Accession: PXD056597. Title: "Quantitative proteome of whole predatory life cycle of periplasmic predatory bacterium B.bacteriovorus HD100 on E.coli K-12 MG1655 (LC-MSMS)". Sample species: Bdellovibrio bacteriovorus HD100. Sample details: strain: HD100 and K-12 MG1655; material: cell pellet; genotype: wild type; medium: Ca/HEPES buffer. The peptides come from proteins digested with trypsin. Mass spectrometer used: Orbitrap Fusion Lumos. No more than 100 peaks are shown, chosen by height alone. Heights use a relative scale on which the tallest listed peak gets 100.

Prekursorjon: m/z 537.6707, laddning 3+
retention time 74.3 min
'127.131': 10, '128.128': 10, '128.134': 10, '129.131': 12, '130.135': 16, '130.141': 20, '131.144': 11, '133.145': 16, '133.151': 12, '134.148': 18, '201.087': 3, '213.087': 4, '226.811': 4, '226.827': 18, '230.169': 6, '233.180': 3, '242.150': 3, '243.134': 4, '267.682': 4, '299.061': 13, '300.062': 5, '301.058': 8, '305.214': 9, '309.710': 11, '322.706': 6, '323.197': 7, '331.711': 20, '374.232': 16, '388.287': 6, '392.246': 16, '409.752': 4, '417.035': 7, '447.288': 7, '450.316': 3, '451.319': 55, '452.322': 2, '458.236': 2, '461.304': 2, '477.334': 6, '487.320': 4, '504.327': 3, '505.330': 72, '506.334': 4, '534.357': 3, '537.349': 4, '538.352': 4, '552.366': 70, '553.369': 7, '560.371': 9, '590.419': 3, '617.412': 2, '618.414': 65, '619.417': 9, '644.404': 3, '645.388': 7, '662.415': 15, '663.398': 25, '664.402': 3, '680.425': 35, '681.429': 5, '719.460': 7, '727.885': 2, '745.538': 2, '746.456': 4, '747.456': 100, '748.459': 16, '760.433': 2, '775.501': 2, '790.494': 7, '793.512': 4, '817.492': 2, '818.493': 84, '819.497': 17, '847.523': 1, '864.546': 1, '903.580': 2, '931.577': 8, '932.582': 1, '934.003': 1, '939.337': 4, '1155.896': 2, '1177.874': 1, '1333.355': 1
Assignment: [+304.2071]-SIIEAIQTK[+304.2071] [very high]
Chemical formula: C60[13C]14H129N13[15N]4O21
Calculated mass: 1609.9900 Da
Error: +0.2 ppm
Explained intensity: 82%
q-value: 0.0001
Protein match: Exonuclease (B9G79_03145, A0A1Z3N582)
Species: Bdellovibrio bacteriovorus
Marked peaks: 451.319 (y1) | 552.366 (y2) | 680.425 (y3) | 793.512 (y4) | 864.546 (y5) | 392.246 (b1) | 505.330 (b2) | 618.414 (b3) | 747.456 (b4) | 818.493 (b5) | 931.577 (b6) | 534.357 (y2-H2O) | 267.682 (y2-H2O^2+) | 662.415 (y3-H2O) | 663.398 (y3-NH3) | 331.711 (y3-H2O^2+) | 775.501 (y4-H2O) | 847.523 (y5-NH3) | 487.320 (b2-H2O) | 477.334 (a2) | 590.419 (a3) | 719.460 (a4) | 790.494 (a5) | 903.580 (a6) | 201.087 (internal EA) | 242.150 (internal IQ) | 243.134 (internal IE) | 305.214 (intact tag) | 127.131 (reporter ion) | 128.128 (reporter ion) | 128.134 (reporter ion) | 129.131 (reporter ion) | 130.135 (reporter ion) | 130.141 (reporter ion) | 131.144 (reporter ion) | 133.145 (reporter ion) | 133.151 (reporter ion) | 134.148 (reporter ion) | 452.322 (y1 isotope) | 506.334 (b2 isotope) | 553.369 (y2 isotope) | 619.417 (b3 isotope) | 664.402 (y3-NH3 isotope) | 681.429 (y3 isotope) | 748.459 (b4 isotope) | 819.497 (b5 isotope) | 932.582 (b6 isotope)